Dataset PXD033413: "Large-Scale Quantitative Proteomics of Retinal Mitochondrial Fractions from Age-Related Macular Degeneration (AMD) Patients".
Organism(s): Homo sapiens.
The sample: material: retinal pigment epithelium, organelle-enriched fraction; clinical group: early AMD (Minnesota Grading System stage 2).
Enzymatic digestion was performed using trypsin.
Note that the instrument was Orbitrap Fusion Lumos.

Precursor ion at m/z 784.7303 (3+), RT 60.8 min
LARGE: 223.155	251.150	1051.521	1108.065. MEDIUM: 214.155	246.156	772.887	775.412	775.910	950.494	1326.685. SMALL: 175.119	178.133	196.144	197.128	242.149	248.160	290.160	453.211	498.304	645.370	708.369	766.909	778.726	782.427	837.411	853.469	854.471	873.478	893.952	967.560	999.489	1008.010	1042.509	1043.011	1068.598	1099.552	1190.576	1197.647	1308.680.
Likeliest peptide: HLSDIIEEREQELQKEEAR (prob. 99%)
Modifications: none | Precursor mass error: -1.1 ppm | Intensity explained: 75% | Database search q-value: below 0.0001 | From protein: Spectrin alpha chain, erythrocytic 1 (SPTA1, P02549) | Order taken from the database: R9-E12, L13-E17
Fragment annotation: 175.119 y1+, 214.155 int. LQ-CO, 223.155 a2+, 242.149 int. LQ, 246.156 y2+, 251.150 b2+, 453.211 b4+, 708.369 y11++, 772.887 y12++, 778.726 prec-H2O+++, 837.411 y13++, 873.478 y7+, 893.952 y14++, 950.494 y15++, 999.489 y16-NH3++, 1008.010 y16++, 1042.509 y17-H2O++, 1043.011 y17-NH3++, 1051.521 y17++, 1099.552 y18-NH3++, 1108.065 y18++